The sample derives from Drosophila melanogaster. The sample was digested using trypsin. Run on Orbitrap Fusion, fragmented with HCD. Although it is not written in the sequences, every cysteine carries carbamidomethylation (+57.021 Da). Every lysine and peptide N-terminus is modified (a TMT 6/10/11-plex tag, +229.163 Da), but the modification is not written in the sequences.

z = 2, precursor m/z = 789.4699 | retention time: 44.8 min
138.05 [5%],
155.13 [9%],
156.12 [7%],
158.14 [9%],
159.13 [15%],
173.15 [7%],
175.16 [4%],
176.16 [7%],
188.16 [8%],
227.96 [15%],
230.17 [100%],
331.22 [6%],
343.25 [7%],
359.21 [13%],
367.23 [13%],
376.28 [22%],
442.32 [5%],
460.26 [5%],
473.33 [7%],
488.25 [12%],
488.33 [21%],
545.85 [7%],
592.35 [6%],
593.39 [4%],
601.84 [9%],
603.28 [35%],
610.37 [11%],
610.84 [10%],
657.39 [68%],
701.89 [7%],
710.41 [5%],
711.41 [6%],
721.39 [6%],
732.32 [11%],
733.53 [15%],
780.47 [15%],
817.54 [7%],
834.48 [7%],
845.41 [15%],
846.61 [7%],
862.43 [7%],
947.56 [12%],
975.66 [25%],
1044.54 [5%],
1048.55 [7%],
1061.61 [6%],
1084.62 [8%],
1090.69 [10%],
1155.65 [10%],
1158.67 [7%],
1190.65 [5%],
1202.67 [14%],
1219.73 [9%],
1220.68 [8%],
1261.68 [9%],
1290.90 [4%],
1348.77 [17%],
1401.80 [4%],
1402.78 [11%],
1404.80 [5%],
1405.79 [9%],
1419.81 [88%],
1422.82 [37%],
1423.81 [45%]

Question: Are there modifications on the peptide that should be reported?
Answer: None to report.

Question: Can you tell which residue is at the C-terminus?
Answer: K = lysine.

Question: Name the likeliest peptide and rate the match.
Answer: EEDELKK 99%

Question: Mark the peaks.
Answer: 230.17 [tag ion], 331.22 [a1], 359.21 [b1], 376.28 [y1], 460.26 [a2], 488.25 [b2], 488.33 [y4^2], 545.85 [y5^2], 601.84 [b6^2], 603.28 [b3], 610.37 [y6^2], 732.32 [b4], 733.53 [y2], 780.47 [parent-H2O^2], 845.41 [b5], 846.61 [y3], 975.66 [y4], 1090.69 [y5], 1202.67 [b6], 1219.73 [y6]

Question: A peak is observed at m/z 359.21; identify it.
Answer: mz=359.21; ion=b1; description=the first residue (E), charge 1+

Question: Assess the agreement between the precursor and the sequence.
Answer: A theoretical m/z of 789.4713 puts the error at -1.8 ppm.